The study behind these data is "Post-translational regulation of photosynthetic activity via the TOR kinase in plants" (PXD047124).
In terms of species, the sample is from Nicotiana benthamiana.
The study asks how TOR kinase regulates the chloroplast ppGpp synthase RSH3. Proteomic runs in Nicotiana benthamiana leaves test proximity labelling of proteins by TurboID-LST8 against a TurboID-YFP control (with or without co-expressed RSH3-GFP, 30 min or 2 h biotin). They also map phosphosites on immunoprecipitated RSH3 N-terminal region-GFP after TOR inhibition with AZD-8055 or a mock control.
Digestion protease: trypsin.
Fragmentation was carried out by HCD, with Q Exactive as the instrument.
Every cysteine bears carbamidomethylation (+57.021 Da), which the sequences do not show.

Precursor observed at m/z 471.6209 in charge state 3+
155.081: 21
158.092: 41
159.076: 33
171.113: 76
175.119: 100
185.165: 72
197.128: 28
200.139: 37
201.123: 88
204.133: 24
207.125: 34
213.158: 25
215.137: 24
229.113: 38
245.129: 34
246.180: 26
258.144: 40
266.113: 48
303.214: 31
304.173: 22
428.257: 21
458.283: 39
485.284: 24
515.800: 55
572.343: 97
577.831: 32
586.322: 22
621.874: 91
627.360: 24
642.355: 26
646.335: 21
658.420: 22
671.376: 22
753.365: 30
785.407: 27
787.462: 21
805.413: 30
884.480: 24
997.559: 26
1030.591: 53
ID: GLVIDKEKGNLVK
P(correct): 99%
Mods: none | Calculated mass: 1411.8399 Da | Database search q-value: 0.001 | Precursor neutral mass: 1411.841 Da | Residues whose order the peaks leave open: G1-L2, K8-L11, V12-K13
Peak assignments: [(246.180, "y(2)"), (658.420, "y(6)"), (787.462, "y(7)"), (458.283, "y(8)^2"), (1030.591, "y(9)"), (515.800, "y(9)^2"), (572.343, "y(10)^2"), (621.874, "y(11)^2"), (171.113, "b(2)")]